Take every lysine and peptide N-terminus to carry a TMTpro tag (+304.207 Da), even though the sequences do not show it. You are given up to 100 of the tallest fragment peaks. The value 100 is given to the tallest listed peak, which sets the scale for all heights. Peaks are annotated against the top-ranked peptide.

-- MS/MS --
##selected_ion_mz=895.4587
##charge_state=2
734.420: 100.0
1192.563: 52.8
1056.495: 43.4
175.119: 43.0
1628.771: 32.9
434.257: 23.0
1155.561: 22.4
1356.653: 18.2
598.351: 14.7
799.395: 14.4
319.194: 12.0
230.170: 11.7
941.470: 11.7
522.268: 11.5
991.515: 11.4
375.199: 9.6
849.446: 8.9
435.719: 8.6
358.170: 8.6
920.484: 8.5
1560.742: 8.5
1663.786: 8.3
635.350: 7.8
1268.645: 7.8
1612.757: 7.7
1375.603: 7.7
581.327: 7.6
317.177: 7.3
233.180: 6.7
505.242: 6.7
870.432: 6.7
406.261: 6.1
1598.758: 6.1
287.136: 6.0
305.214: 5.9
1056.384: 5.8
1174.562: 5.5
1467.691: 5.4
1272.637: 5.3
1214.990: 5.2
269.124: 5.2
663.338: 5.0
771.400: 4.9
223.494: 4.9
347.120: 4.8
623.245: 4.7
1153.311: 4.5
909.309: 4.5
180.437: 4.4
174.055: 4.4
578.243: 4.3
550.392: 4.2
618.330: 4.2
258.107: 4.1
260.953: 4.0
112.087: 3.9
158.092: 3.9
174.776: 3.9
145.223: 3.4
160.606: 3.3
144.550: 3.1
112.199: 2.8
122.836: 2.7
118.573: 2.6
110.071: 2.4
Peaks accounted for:
| m/z | ion |
|---|---|
| 175.119 | y1 |
| 375.199 | y3 |
| 522.268 | y4 |
| 635.350 | y5 |
| 734.420 | y6 |
| 849.446 | y7 |
| 920.484 | y8 |
| 991.515 | y9 |
| 1356.653 | y11 |
| 434.257 | b1 |
| 581.327 | b2 |
| 799.395 | b3 |
| 870.432 | b4 |
| 941.470 | b5 |
| 1056.495 | b6 |
| 1155.561 | b7 |
| 1268.645 | b8 |
| 158.092 | y1-NH3 |
| 287.136 | y2-NH3 |
| 358.170 | y3-NH3 |
| 505.242 | y4-NH3 |
| 618.330 | y5-NH3 |
| 1192.563 | y10-NH3 |
| 406.261 | a1 |
| 771.400 | a3 |
| 258.107 | internal AAD |
| 112.087 | R-NH3 immonium |
| 305.214 | cleaved tag |
Top hit: EFW(diox)AADVIFAER
Conf.: 90%
Close rivals: -
Modified residues: dioxidation on W3
Formula: C77[13C]7H121N17[15N]2O24
Bonds covered: 10 of 11
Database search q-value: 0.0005
Protein match: Histone-lysine N-methyltransferase Smyd1 (Smyd1, P97443)
Protein positions: 26-37
Species: Mus musculus
Neutral mass: 1788.903 Da
Stretches of unproven order: A10-E11

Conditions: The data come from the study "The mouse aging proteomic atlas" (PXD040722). Sample source (organism): Mus musculus. Recorded for this sample: strain: C57BL/6J; genotype: wild type; mixed in run: ages 6, 15, 24 and 30 months. Digested with trypsin. The instrument was Orbitrap Fusion Lumos.